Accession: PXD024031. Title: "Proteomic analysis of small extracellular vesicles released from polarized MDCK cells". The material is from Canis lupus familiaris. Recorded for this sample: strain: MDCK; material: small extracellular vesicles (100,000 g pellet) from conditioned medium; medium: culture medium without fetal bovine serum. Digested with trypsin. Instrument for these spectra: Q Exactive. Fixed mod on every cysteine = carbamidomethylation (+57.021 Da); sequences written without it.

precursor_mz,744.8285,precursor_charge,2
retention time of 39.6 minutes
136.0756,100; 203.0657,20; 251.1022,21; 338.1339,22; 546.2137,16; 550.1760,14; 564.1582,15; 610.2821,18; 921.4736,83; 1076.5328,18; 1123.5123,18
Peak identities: y5 at 610.2821, y8 at 921.4736, y10 at 1123.5123, b2 at 203.0657, b5-18 at 550.1760, a3 at 338.1339, int. YS at 251.1022, imm. Y at 136.0756
Best candidate: SDYSDPTIGYENK (highly likely, 90%)
PTMs: none; Chemical formula: C64H93N15O26; Calculated mass: 1487.6416 Da; Error: +0.6 ppm; Intensity explained: 86%; Bond coverage: 4 of 12; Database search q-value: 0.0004; Protein: Galectin-3-binding protein (CANT1, A0A8C0RWJ2)